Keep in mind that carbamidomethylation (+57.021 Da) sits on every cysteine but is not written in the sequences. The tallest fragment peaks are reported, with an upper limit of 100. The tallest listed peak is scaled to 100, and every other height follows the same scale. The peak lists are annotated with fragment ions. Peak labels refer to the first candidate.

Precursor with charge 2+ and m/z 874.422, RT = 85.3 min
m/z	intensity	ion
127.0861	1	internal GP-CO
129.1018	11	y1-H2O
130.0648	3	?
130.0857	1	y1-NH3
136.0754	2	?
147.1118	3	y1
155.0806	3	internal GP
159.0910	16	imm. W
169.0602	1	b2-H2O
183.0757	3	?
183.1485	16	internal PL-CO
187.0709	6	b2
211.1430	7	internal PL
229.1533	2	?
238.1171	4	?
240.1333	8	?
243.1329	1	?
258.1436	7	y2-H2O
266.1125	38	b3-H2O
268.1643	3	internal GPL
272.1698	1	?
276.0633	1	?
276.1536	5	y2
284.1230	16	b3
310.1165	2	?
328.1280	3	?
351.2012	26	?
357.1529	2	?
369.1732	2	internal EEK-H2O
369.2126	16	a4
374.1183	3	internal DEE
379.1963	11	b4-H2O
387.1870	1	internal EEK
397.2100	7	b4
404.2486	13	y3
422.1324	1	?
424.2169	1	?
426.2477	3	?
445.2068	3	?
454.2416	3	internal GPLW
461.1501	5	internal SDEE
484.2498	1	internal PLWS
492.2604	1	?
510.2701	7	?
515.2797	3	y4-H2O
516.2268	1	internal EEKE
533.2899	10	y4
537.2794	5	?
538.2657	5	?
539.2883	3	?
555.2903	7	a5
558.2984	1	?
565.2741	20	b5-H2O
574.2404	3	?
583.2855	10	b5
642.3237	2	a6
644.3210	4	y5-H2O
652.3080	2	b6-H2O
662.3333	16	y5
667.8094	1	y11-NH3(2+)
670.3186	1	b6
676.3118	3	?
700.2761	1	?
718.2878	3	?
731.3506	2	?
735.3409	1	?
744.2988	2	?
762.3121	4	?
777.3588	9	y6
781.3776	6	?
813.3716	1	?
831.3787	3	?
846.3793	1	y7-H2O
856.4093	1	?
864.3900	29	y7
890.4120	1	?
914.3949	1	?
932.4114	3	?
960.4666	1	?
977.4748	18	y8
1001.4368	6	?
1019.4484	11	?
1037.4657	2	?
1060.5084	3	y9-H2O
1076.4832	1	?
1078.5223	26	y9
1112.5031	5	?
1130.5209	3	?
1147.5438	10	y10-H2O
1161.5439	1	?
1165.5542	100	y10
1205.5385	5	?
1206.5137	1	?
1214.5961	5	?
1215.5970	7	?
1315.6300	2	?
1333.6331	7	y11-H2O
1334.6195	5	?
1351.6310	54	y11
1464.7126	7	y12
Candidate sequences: {"EGPLWSTLSDEEKEK": "very high"}
Mods: none
Elemental formula: C76H118N18O29
Explained intensity: 75%
Protein's organism: Mytilus edulis
Order not shown by the fragments: E1-G2

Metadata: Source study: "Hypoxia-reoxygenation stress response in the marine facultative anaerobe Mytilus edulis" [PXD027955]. Species of origin: Mytilus edulis. The sample: material: digestive gland mitochondria; extract: phosphoprotein enrichment; treatment: normoxic control. Peptides were generated by digestion with trypsin. Instrument = Q Exactive.